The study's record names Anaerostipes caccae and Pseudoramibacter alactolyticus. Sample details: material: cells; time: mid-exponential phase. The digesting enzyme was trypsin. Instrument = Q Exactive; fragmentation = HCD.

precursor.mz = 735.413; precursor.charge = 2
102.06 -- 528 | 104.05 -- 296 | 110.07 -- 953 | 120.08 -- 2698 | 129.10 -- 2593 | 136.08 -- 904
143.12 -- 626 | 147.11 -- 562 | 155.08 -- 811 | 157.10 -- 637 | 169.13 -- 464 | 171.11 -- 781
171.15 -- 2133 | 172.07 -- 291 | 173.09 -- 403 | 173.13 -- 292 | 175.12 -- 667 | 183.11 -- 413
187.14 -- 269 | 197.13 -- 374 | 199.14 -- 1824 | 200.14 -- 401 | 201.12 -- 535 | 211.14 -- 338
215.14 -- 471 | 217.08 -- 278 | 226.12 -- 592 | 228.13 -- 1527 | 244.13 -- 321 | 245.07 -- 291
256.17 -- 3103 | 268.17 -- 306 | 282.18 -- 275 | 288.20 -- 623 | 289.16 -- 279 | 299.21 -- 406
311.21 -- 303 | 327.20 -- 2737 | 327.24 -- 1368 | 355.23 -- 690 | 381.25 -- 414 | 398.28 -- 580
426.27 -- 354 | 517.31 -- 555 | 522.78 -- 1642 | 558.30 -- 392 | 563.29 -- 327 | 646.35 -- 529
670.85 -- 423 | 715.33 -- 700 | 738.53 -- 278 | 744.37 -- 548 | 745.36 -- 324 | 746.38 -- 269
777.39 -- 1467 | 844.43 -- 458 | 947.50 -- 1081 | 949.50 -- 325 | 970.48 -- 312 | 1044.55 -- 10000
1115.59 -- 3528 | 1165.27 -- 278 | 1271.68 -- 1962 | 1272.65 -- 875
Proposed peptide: VVGVAPGIMEATGLR (prob. 99%)
Mods: none
Elemental formula: C64H112N18O19S
Explained intensity: 73%
Bond coverage: 10 of 14
Neutral mass: 1468.811 Da
Residues whose order the peaks leave open: G7-I8, A11-G13
Identified fragments: 102.06 imm(E) | 104.05 imm(M) | 129.10 int. VG-CO | 143.12 int. VA-CO | 155.08 int. PG | 157.10 int. VG | 171.11 int. VA | 171.15 a2 | 173.09 int. AT | 175.12 y1 | 199.14 b2 | 226.12 int. APG | 228.13 int. GVA | 256.17 b3 | 268.17 int. VAP | 288.20 y2 | 327.20 int. VGVA | 327.24 a4 | 355.23 b4 | 398.28 a5 | 426.27 b5 | 517.31 y5 | 522.78 y10++ | 558.30 y11++ | 646.35 y6 | 777.39 y7 | 947.50 y9 | 1044.55 y10 | 1115.59 y11 | 1271.68 y13